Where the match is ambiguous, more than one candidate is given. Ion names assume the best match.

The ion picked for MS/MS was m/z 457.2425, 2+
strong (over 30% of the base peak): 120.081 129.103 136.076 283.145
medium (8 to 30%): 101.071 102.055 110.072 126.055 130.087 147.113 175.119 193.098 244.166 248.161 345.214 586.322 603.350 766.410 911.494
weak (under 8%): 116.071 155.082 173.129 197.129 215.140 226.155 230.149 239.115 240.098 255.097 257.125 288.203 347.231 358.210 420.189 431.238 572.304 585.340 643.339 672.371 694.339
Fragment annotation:
- y1, 147.11
- y2, 248.16
- y3, 347.23
- y5, 603.35
- y6, 766.41
- y1-H2O, 129.10
- y1-NH3, 130.09
- y2-H2O, 230.15
- y5-H2O, 585.34
- y5-NH3, 586.32
- a2, 283.15
- internal QQ, 257.13
- internal YQQ, 420.19
- imm(Q), 101.07
- imm(F), 120.08
- imm(Y), 136.08
Candidates:
  FYQQVTK - 0.99
Chemical formula: C43H64N10O12 | Precursor mass error: -0.1 ppm | Share of listed intensity explained: 64% | Cleavages seen: 5 of 6 | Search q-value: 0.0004 | Protein: Protein transport protein Sec16A (SEC16A, O15027) | Residues: 1040-1046 | Organism: Homo sapiens | Observed mass: 912.470 Da

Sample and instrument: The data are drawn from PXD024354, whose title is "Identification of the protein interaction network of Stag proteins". The sample was obtained from Homo sapiens. Sample conditions: strain: HCT116 RAD21-mAID-mClover OsTIR1; material: chromatin-bound protein immunoprecipitate. Enzyme used for proteolysis: trypsin. Mass spectrometer: Q Exactive. Where isotope peaks gave a fragment's charge, it was converted to its singly charged m/z.